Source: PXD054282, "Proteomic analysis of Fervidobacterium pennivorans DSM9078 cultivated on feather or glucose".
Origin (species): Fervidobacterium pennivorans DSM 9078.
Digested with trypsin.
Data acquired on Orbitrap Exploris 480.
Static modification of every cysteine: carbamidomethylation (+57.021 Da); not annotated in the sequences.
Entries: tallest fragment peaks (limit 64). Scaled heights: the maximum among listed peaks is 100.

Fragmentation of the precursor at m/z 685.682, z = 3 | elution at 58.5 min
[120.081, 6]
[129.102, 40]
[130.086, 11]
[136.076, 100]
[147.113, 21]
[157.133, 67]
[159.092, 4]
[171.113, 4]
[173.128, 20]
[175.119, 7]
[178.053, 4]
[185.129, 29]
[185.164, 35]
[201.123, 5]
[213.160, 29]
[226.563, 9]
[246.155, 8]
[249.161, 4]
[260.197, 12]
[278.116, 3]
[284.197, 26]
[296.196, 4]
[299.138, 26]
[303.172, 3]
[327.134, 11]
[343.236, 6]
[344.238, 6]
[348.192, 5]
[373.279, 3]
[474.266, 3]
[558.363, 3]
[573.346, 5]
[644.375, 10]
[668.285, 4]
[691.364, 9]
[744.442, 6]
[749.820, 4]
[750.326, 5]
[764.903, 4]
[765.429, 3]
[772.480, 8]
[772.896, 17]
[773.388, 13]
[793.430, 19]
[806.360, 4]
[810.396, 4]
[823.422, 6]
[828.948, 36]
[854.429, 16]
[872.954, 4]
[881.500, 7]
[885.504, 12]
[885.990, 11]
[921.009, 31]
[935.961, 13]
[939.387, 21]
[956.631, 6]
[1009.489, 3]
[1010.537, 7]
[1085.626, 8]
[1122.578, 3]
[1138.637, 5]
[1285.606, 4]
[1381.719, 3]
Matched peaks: immonium Y at 136.076, a2 at 157.133, y1-H2O at 129.102, b2 at 185.129, internal-YY-CO at 299.138, y1 at 147.113, y12 2+ at 772.896, y13 2+ at 854.429, y14 2+ at 935.961, y2 at 260.197, y1-NH3 at 130.086, internal-YY at 327.134, y11 2+ at 691.364, y8 at 1010.537, y7 at 881.500, y6 at 744.442, y9 at 1138.637, b3 at 348.192, immonium W at 159.092, b12 2+ at 806.360, y11 at 1381.719, y5 at 558.363, y3 at 373.279, internal-YN at 278.116
Likeliest peptide: ALYYYNEKEHWNALIK
Match confidence: firm, 99%
Mods: none
Molecular formula: C98H139N23O26
Intensity explained: 51%
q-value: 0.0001
Species: Fervidobacterium pennivorans
Order taken from the database: A1-L2, N6-E7
Probably co-isolated: VIAIAGAEDKEAIKAVVEAR, 3+, precursor 685.06. Ions: y1 at 175.119, b2 at 213.160, y2 at 246.155, b3 at 284.197, y4 at 474.266, y6 at 644.375, y10 at 1085.626